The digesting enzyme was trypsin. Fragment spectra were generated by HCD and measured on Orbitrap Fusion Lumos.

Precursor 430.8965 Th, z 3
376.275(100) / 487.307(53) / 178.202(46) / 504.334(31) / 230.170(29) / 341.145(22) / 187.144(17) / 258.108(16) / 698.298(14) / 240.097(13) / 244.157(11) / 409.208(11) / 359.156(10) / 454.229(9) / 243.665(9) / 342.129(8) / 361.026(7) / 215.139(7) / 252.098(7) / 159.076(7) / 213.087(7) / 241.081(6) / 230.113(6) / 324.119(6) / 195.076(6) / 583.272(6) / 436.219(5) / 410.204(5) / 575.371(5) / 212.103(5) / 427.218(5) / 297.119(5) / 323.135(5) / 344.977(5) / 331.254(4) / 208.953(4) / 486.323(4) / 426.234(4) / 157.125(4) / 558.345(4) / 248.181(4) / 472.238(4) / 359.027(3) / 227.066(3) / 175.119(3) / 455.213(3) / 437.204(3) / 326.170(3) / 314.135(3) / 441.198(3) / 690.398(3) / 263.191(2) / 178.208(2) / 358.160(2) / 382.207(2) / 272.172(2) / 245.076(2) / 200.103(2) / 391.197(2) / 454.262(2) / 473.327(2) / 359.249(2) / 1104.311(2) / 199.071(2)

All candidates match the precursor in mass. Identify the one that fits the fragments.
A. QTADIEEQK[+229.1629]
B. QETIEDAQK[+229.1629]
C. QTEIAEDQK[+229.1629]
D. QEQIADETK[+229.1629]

QETIEDAQK[+229.1629] (B). Per candidate, the matched b and y ions number 3 for A, 7 for B, 5 for C and 2 for D.

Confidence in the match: 0.99
Annotation: {"TI-CO internal": 187.144, "AQ internal": 200.103, "TI internal": 215.139, "ED-H2O internal": 227.066, "a(2)": 230.113, "intact tag": 230.170, "b(2)-H2O": 240.097, "b(2)-NH3": 241.081, "y(2)-NH3^2+": 244.157, "ED internal": 245.076, "b(2)": 258.108, "b(3)-H2O": 341.145, "b(3)-NH3": 342.129, "IED internal": 358.160, "b(3)": 359.156, "y(1)-NH3": 359.249, "y(1)": 376.275, "b(4)-H2O": 454.229, "b(4)-NH3": 455.213, "b(4)": 472.238, "y(2)-H2O": 486.323, "y(2)-NH3": 487.307, "y(2)": 504.334, "y(3)-NH3": 558.345, "y(3)": 575.371, "b(5)-H2O": 583.272, "y(4)": 690.398, "b(6)-H2O": 698.298}